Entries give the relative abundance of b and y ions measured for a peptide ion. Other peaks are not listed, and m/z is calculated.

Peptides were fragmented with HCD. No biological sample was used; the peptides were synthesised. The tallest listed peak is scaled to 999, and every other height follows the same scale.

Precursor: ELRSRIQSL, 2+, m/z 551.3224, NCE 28
132.10 40 y1
219.13 100 y2
243.13 10 b2
321.69 30 b5^2+
347.19 20 y3
378.23 20 b6^2+
399.24 30 b3
430.26 50 y7^2+
442.26 40 b7^2+
485.78 90 b8^2+
486.27 60 b4
486.80 999 y8^2+
703.41 80 y6

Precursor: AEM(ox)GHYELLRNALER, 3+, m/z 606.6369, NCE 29
175.12 215 y1
201.09 372 b2
348.12 78 b3
379.72 20 y6^2+
417.25 20 y3
436.26 39 y7^2+
488.28 39 y4
492.80 196 y8^2+
542.20 59 b5
557.32 235 y9^2+
602.33 78 y5
638.85 685 y10^2+
701.33 39 b12^2+
707.38 353 y11^2+
735.89 999 y12^2+
757.87 20 b13^2+
809.41 372 y13^2+
822.40 39 b14^2+
834.31 20 b7
873.93 20 y14^2+

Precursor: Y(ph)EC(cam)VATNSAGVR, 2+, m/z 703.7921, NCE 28
175.12 50 y1
331.21 70 y3
373.08 250 b2
402.25 40 y4
489.28 90 y5
517.76 100 y10^2+
533.11 370 b3
603.32 160 y6
632.18 50 b4
703.22 20 b5
704.37 440 y7
775.41 999 y8
874.47 320 y9
1034.50 230 y10

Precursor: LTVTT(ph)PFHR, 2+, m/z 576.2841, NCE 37
175.12 250 y1
215.14 260 b2
278.65 70 y4^2+
312.18 110 y2
419.68 30 y6^2+
459.25 80 y3
469.22 30 y7^2+
556.30 999 y4
838.36 100 y6
937.43 70 y7
1038.48 30 y8

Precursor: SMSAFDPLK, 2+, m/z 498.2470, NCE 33
147.11 260 y1
219.08 180 b2
260.20 90 y2
306.11 80 b3
357.25 999 y3
472.28 150 y4
619.34 190 y5
639.24 20 b6
690.38 160 y6
777.41 899 y7

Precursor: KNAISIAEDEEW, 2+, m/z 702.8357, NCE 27
205.10 999 y1
243.15 50 b2
314.18 60 b3
334.14 180 y2
427.27 370 b4
463.18 30 y3
471.75 40 b9^2+
514.30 130 b5
536.27 40 b10^2+
578.21 40 y4
600.79 30 b11^2+
627.38 450 b6
698.42 210 b7
707.25 40 y5
778.29 120 y6
827.46 240 b8
891.37 30 y7
942.49 230 b9
978.41 60 y8
1071.53 360 b10
1200.57 669 b11

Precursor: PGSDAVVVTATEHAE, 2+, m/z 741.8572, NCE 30
148.06 60 y1
155.08 170 b2
219.10 60 y2
242.11 230 b3
356.16 509 y3
357.14 689 b4
428.18 709 b5
485.20 110 y4
527.25 759 b6
586.25 200 y5
626.31 599 b7
632.81 340 b13^2+
657.28 230 y6
668.33 170 b14^2+
725.38 160 b8
758.33 609 y7
826.43 90 b9
857.40 739 y8
956.47 999 y9
1055.54 320 y10
1126.57 180 y11
1127.56 140 b12
1241.60 80 y12
1328.63 70 y13
1385.65 120 y14